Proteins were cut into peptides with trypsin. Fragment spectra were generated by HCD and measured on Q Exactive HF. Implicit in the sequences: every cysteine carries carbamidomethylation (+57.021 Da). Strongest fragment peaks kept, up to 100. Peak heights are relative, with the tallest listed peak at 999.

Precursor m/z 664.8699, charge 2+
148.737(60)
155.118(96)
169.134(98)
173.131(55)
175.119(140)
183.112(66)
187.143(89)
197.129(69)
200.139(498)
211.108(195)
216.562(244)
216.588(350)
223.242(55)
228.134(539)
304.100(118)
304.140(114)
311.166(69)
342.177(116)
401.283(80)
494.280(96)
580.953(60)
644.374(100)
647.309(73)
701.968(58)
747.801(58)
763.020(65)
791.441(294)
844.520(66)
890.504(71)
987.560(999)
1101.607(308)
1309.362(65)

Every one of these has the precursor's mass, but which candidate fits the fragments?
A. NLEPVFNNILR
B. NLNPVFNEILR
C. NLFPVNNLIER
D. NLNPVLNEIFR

Answer: B, NLNPVFNEILR. Matched ions (b and y): 4 for A, 10 for B, 4 for C and 8 for D.

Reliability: 0.99
Identified fragments: y(8) = 987.560, b(2) = 228.134, a(2) = 200.139, y(9) = 1101.607, y(6) = 791.441, b(2)-NH3 = 211.108, y(1) = 175.119, b(3) = 342.177, y(5) = 644.374, int(PV-CO) = 169.134, y(8)++ = 494.280, y(3) = 401.283, y(7) = 890.504, int(PV) = 197.129